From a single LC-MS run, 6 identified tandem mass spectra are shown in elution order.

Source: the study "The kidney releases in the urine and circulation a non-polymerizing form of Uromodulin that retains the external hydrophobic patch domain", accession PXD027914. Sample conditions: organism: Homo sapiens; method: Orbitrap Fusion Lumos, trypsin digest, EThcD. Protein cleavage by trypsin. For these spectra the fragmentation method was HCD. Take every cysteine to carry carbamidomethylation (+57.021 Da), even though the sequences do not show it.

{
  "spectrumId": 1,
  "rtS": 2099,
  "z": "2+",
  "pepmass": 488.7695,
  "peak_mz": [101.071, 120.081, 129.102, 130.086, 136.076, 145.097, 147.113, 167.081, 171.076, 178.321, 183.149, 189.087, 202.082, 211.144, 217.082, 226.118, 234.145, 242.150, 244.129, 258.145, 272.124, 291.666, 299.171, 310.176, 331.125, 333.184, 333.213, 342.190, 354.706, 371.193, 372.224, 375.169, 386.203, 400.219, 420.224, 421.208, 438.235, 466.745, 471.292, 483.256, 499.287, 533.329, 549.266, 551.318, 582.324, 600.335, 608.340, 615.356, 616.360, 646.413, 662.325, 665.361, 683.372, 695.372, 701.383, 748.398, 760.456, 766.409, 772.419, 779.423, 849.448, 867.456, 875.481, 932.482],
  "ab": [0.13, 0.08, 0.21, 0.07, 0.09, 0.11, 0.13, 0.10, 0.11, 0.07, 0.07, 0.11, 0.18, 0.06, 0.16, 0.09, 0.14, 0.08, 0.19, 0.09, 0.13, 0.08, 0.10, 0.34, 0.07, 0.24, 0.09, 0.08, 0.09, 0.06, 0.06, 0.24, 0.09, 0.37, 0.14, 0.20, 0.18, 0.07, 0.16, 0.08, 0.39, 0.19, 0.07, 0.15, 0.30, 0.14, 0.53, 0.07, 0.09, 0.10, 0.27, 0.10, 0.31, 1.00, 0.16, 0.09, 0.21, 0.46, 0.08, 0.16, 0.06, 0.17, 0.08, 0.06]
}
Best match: TDNLSLVSK, probability 90%
Precursor error: +0.8 ppm | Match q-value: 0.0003
Explained peaks: 129.10 = y1-H2O | 130.09 = y1-NH3 | 147.11 = y1 | 189.09 = a2 | 217.08 = b2 | 234.15 = y2 | 331.13 = b3 | 333.21 = y3 | 533.33 = y5 | 646.41 = y6 | 760.46 = y7 | 875.48 = y8
Looks chimeric with: KDGVVTTASGLQYK (3+, m/z 489.60): 244.13 = b2 | 310.18 = y2 | 400.22 = b4 | 438.24 = y3 | 499.29 = b5 | 551.32 = y4 | 600.34 = b6 | 608.34 = y5 | 695.37 = y6 | 701.38 = b7 | 766.41 = y7 | 772.42 = b8 | 867.46 = y8

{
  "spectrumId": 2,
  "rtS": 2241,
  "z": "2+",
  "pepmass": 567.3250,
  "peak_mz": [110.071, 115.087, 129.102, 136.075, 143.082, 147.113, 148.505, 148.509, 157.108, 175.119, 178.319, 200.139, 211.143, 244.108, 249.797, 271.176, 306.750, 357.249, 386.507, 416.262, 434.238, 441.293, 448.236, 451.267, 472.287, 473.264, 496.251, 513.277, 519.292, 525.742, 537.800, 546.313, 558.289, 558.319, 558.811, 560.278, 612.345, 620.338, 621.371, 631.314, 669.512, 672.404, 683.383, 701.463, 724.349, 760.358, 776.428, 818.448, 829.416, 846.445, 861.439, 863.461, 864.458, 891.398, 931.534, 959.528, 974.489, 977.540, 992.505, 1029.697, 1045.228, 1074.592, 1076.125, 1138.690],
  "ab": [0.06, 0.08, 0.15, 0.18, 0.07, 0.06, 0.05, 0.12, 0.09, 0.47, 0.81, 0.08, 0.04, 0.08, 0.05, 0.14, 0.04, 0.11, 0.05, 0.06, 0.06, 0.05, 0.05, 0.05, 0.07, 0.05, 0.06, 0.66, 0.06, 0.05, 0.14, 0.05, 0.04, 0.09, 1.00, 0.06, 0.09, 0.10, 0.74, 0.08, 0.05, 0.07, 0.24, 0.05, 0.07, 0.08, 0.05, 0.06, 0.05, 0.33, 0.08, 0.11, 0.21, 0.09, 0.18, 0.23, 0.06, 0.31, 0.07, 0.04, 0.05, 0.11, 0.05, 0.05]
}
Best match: RIQDVAYLR, probability 99%
Precursor error: +0.1 ppm | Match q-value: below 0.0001
Explained peaks: 136.08 = Imm-Y | 157.11 = y1-H2O | 175.12 = y1 | 271.18 = y2-NH3 | 434.24 = y3-NH3 | 451.27 = y3 | 496.25 = b4-NH3 | 513.28 = b4 | 558.32 = precursor-H2O²⁺ | 558.81 = precursor-NH3²⁺ | 612.35 = b5 | 621.37 = y5 | 683.38 = b6 | 818.45 = a7 | 829.42 = b7-NH3 | 846.45 = b7 | 864.46 = y7 | 931.53 = a8 | 959.53 = b8 | 977.54 = y8

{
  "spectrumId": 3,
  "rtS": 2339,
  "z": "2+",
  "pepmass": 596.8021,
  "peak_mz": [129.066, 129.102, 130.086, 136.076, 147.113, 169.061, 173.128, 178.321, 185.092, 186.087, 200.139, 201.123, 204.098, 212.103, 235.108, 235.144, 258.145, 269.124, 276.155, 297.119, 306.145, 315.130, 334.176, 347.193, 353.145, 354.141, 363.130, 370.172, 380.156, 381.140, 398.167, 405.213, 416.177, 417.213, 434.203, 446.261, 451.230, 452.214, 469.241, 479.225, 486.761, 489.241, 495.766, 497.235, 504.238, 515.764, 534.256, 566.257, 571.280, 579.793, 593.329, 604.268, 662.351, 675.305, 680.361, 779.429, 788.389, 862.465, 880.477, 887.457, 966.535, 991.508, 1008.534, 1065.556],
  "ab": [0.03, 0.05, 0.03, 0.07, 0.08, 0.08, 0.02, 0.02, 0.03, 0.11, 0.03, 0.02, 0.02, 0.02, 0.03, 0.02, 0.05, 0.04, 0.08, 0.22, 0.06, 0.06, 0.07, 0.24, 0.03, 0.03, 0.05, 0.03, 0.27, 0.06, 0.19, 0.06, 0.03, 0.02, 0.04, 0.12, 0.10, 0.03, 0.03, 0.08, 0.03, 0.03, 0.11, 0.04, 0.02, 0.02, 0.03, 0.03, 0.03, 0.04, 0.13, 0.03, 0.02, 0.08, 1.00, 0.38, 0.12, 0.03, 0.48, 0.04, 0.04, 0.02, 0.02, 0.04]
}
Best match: AAYVLADANER, probability 90%
Precursor error: +1.0 ppm | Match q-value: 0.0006
Explained peaks: 136.08 = Imm-Y | 306.15 = b3 | 405.21 = b4 | 489.24 = y4 | 604.27 = y5 | 675.31 = y6 | 788.39 = y7 | 887.46 = y8

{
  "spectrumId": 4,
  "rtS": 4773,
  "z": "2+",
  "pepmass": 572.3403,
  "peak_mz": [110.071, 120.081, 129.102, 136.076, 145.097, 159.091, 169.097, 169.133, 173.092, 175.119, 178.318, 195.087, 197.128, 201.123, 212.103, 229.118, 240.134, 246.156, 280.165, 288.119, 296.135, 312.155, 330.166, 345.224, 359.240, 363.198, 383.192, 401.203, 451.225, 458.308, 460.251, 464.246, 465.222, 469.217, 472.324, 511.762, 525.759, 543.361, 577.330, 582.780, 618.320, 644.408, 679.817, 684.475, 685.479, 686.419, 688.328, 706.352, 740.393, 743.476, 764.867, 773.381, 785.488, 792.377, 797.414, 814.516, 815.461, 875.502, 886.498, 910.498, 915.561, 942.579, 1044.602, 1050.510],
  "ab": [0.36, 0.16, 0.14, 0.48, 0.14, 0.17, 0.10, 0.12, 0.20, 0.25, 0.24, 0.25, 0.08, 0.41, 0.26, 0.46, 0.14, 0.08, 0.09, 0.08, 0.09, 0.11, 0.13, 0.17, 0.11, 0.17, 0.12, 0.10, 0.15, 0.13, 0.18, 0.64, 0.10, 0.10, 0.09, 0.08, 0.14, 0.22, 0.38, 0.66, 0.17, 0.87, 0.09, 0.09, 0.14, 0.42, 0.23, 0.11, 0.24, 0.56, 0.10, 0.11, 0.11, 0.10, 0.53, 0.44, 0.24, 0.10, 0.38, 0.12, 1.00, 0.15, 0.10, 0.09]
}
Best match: VETAVTALLAR, probability 99%
Precursor error: +0.1 ppm | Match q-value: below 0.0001
Explained peaks: 175.12 = y1 | 201.12 = a2 | 229.12 = b2 | 246.16 = y2 | 312.16 = b3-H2O | 330.17 = b3 | 359.24 = y3 | 383.19 = b4-H2O | 401.20 = b4 | 472.32 = y4 | 543.36 = y5 | 644.41 = y6 | 743.48 = y7 | 814.52 = y8 | 915.56 = y9 | 1044.60 = y10
Looks chimeric with: HGTPSRDWLNPNLGYITTSR (4+, m/z 572.04): 195.09 = b2 | 296.14 = b3 | 363.20 = y3 | 464.25 = y4 | 577.33 = y5 | 740.39 = y6 | 797.41 = y7 | 910.50 = y8 | 1050.51 = b9

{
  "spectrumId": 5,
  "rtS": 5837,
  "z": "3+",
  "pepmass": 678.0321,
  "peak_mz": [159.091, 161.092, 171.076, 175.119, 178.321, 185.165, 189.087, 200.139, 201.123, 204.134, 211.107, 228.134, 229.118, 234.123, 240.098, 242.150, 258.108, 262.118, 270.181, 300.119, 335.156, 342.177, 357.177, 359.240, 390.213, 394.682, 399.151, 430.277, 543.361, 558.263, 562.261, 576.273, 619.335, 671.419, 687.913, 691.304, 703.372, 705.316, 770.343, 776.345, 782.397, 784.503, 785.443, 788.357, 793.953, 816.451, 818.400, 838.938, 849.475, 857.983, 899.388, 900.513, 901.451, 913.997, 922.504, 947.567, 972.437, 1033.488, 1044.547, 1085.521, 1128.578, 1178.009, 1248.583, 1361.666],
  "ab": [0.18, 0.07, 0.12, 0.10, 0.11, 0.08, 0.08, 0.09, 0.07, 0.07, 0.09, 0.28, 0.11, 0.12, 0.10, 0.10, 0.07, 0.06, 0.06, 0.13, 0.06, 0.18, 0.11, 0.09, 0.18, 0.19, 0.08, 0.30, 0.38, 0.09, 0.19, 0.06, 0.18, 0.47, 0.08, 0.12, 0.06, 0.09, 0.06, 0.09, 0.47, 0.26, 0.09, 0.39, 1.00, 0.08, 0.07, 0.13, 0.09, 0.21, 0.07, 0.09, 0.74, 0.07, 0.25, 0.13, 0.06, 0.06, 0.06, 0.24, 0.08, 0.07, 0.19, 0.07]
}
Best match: STEQPDRTGLYLQLAALR, probability 99%
Precursor error: -0.2 ppm | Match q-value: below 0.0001
Explained peaks: 161.09 = a2 | 171.08 = b2-H2O | 175.12 = y1 | 189.09 = b2 | 240.10 = int. EQ-H2O | 242.15 = int. LQ | 258.11 = int. EQ | 300.12 = b3-H2O | 359.24 = y3 | 430.28 = y4 | 543.36 = y5 | 671.42 = y6 | 687.91 = y12²⁺ | 784.50 = y7 | 785.44 = y14-NH3²⁺ | 793.95 = y14²⁺ | 849.48 = y15-NH3²⁺ | 857.98 = y15²⁺ | 914.00 = y16-NH3²⁺ | 922.50 = y16²⁺ | 947.57 = y8 | 972.44 = b9 | 1085.52 = b10 | 1248.58 = b11 | 1361.67 = b12
Looks chimeric with: NLNIPFVGPDNR (2+, m/z 678.36): 228.13 = b2 | 342.18 = b3 | 558.26 = y5 | 901.45 = y8 | 1128.58 = y10

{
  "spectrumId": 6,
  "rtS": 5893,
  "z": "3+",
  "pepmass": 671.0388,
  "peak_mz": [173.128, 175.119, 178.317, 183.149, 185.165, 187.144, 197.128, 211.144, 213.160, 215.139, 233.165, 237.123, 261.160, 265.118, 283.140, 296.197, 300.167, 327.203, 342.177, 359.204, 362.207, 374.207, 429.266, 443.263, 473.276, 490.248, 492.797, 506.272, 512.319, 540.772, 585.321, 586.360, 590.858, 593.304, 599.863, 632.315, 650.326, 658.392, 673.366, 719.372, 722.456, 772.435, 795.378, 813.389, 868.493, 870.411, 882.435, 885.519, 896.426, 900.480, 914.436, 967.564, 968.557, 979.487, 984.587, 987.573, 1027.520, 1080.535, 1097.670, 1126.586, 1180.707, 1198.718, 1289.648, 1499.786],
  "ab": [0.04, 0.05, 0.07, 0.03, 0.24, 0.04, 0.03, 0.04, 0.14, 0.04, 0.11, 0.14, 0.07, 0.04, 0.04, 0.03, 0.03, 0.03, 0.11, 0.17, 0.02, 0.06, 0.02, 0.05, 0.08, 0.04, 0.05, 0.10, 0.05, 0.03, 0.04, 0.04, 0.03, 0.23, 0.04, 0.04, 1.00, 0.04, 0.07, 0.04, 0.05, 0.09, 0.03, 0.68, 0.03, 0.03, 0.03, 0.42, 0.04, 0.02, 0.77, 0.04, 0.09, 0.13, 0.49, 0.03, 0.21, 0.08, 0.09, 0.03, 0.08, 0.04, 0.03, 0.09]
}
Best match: VLNGKPLYVITYGSFPSR, probability 99%
Precursor error: +0.4 ppm | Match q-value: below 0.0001
Explained peaks: 175.12 = y1 | 183.15 = int. PL-CO | 185.17 = a2 | 187.14 = int. IT-CO | 197.13 = int. IT-H2O | 211.14 = int. PL | 213.16 = b2 | 215.14 = int. IT | 237.12 = int. TY-CO | 265.12 = int. TY | 300.17 = int. NGK | 327.20 = b3 | 342.18 = y3-NH3 | 359.20 = y3 | 374.21 = int. PLY | 443.26 = b8²⁺ | 473.28 = int. PLYV | 492.80 = b9²⁺ | 506.27 = y4 | 512.32 = b5 | 586.36 = int. PLYVI | 590.86 = b11-H2O²⁺ | 593.30 = y5 | 599.86 = b11²⁺ | 632.32 = y6-H2O | 650.33 = y6 | 722.46 = b7 | 795.38 = y7-H2O | 813.39 = y7 | 868.49 = b8-NH3 | 885.52 = b8 | 896.43 = y8-H2O | 914.44 = y8 | 967.56 = b9-NH3 | 984.59 = b9 | 1027.52 = y9 | 1097.67 = b10 | 1126.59 = y10 | 1180.71 = b11-H2O | 1198.72 = b11 | 1289.65 = y11 | 1499.79 = y13